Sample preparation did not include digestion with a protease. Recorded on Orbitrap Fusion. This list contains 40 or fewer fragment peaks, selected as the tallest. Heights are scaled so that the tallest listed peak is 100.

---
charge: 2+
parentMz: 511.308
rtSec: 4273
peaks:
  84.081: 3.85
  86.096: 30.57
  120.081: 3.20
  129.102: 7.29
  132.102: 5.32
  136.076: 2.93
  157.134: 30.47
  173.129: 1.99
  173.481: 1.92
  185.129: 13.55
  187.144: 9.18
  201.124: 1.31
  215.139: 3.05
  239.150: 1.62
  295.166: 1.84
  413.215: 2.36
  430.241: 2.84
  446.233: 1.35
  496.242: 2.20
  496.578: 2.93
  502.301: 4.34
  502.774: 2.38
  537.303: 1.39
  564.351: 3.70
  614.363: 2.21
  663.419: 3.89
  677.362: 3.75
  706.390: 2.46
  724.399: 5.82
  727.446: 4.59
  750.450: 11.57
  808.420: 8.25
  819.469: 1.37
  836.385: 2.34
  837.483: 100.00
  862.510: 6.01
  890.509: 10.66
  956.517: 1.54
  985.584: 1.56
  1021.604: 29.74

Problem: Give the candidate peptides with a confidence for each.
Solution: AISSVRLYI
Match probability: 99%
Competing matches: none

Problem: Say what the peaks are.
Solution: {"86.096": "imm. L/I", "132.102": "y1", "136.076": "imm. Y", "157.134": "a2", "173.129": "internal-IS-28", "185.129": "b2", "201.124": "internal-IS", "295.166": "y2", "430.241": "internal-SSVR", "502.301": "precursor-18(2+)", "564.351": "y4", "614.363": "b6", "663.419": "y5", "727.446": "b7", "750.450": "y6", "819.469": "y7-18", "837.483": "y7", "862.510": "a8", "890.509": "b8", "1021.604": "precursor"}

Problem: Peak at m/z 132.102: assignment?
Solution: m/z: 132.102 | Ion: y1 | Description: the last residue (I), charge 1+

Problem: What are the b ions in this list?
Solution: b2, b6, b7 and b8.

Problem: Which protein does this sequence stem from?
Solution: Exosome RNA helicase MTR4 (MTREX, P42285), residues 738 to 746.

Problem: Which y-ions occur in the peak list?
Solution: y1, y2, y4, y5, y6 and y7.